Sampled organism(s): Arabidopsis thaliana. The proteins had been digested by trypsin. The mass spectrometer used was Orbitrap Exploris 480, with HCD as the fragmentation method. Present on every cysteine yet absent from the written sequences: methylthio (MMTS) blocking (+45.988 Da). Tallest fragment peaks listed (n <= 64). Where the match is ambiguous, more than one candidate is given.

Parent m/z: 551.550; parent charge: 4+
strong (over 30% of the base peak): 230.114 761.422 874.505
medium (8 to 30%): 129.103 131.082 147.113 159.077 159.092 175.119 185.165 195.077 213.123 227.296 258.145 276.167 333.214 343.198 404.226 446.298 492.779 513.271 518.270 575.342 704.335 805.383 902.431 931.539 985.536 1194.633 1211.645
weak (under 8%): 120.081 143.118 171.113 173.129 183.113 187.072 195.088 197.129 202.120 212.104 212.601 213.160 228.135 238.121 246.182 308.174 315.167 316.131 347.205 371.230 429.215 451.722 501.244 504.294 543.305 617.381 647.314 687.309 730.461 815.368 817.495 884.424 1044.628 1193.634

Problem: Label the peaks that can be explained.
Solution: a2 131.082; b2 159.077; y1 175.119; internal GAT-H2O 212.104; internal GAT 230.114; b3 258.145; y2 276.167; internal IGH 308.174; internal LNS 315.167; y3 347.205; b4 371.230; y4 404.226; y9++ 451.722; y5-NH3 501.244; y5 518.270; y6 647.314; y7-NH3 687.309; y7 704.335; y8 805.383; y9-H2O 884.424; y9 902.431; y12-H2O 1193.634; y12-H2O 13C 1194.633; y12 1211.645

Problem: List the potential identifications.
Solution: SAVLNSLIGHPVLPTGENGATR
Confidence: near certain, 99%

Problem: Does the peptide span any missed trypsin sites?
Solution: No missed sites.

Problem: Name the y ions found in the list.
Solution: y1, y2, y3, y4, y5, y6, y7, y8, y9 and y12.

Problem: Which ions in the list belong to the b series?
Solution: b2, b3 and b4.

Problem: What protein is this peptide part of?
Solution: Dynamin-2A (DRP2A, Q9SE83), residues 52 to 73 (shared; other genes: 7).